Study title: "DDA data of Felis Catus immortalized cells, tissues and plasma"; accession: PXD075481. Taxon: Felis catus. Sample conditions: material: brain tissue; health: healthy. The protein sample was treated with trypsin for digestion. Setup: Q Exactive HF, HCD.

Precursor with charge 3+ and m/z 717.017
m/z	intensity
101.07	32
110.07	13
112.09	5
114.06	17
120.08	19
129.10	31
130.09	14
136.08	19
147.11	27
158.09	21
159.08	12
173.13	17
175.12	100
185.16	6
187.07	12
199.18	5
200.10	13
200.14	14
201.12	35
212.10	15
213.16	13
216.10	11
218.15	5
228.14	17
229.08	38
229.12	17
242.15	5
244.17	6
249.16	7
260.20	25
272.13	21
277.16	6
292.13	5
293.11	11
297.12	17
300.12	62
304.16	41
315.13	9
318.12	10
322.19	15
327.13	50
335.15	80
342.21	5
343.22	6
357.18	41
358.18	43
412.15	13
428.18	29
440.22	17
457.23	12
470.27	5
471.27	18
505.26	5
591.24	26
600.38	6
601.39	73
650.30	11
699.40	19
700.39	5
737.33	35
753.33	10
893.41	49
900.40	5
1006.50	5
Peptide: (ac)-ADAQYILPNDIGVSSLDC(cam)R
Confidence: 99%
Also possible: none
Modified residues: acetylation on the N-terminus and carbamidomethylation on C18
Calculated mass: 2148.0157 Da
Explained intensity: 48%
Protein match: Dipeptidyl aminopeptidase III (P3H1, A0ABI8ASH2)
Protein positions: 104-122
Residues whose order the peaks leave open: I6-D10, G12-V13, S15-D17
Labelled peaks:
101.07: imm Q
112.09: imm R-NH3
114.06: b1
136.08: imm Y
158.09: y1-NH3
175.12: y1
229.08: b2
272.13: a3
300.12: b3
315.13: int DAQ
318.12: y2-NH3
327.13: int PND
335.15: y2
428.18: b4
440.22: int LPND
591.24: b5
650.30: y5
737.33: y6
893.41: y8
1006.50: y9